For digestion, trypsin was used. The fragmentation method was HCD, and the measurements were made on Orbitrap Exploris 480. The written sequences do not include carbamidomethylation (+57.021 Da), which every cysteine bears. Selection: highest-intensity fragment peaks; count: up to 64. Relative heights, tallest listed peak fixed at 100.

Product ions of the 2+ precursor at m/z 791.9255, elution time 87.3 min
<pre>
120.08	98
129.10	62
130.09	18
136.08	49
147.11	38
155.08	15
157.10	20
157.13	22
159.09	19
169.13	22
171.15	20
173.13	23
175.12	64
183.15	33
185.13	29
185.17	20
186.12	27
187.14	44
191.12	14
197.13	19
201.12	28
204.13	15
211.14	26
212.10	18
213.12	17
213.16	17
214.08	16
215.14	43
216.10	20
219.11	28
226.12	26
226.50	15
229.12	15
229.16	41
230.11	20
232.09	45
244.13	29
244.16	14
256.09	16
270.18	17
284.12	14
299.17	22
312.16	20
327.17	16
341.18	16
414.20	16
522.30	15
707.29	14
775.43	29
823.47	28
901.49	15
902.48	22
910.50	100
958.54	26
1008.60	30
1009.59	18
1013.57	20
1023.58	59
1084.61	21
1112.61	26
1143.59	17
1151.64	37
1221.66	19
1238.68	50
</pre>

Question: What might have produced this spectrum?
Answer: SGSLSQLSSTLTFVR
Confidence: near certain, 99%

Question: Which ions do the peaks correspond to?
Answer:
| m/z | ion |
|---|---|
| 175.12 | y1 +R |
| 522.30 | y4 +TFV |
| 823.47 | y7 +STL |
| 910.50 | y8 +S |
| 1023.58 | y9 +L |
| 1151.64 | y10 +Q |
| 1238.68 | y11 +S |
| 232.09 | b3 +SGS |
| 1221.66 | y11-17 |
| 214.08 | b3-18 |
| 327.17 | b4-18 |
| 414.20 | b5-18 |
| 120.08 | Imm-F |